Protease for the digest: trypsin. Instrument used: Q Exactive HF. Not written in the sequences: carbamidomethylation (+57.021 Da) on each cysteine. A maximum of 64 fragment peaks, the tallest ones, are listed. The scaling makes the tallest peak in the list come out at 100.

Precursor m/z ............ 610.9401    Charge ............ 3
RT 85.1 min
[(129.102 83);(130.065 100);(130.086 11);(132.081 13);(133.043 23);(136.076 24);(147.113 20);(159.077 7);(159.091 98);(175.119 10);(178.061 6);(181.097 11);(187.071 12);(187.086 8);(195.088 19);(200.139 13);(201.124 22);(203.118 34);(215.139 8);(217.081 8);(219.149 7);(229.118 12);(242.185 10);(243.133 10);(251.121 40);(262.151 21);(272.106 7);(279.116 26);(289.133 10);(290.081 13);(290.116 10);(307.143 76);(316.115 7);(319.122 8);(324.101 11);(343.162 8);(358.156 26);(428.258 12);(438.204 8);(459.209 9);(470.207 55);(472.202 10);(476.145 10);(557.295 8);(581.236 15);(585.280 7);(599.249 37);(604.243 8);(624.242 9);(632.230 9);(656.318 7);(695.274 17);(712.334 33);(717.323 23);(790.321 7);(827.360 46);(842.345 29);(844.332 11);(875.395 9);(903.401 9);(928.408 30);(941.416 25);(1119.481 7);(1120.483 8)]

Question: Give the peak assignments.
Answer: 129.10 -> y1-18 | 130.09 -> y1-17 | 133.04 -> immonium C(cam) | 136.08 -> immonium Y | 147.11 -> y1 | 159.08 -> int GE-28 | 159.09 -> immonium W | 187.07 -> int GE | 201.12 -> int DL-28 | 215.14 -> int LE-28 | 217.08 -> int TD | 229.12 -> int DL | 242.19 -> b2 | 243.13 -> int LE | 289.13 -> y2-18 | 290.08 -> int EC | 290.12 -> y2-17 | 307.14 -> y2 | 316.12 -> int GEE | 324.10 -> int YC | 459.21 -> int TDLE | 470.21 -> y3 | 476.15 -> int GEEC | 557.30 -> b5 | 581.24 -> y4-18 | 599.25 -> y4 | 712.33 -> y5 | 717.32 -> b6 | 827.36 -> y6 | 903.40 -> b7 | 928.41 -> y7 | 1119.48 -> b9 | 1120.48 -> b9 iso1

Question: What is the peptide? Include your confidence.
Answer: IKGEECWTDLEYCK (high)
Looks chimeric with: FMVFACSDSR/2 at m/z 610.26, with 175.12 -> y1 | 262.15 -> y2 | 279.12 -> b2 | 624.24 -> y5 | 695.27 -> y6 | 842.35 -> y7 | 941.42 -> y8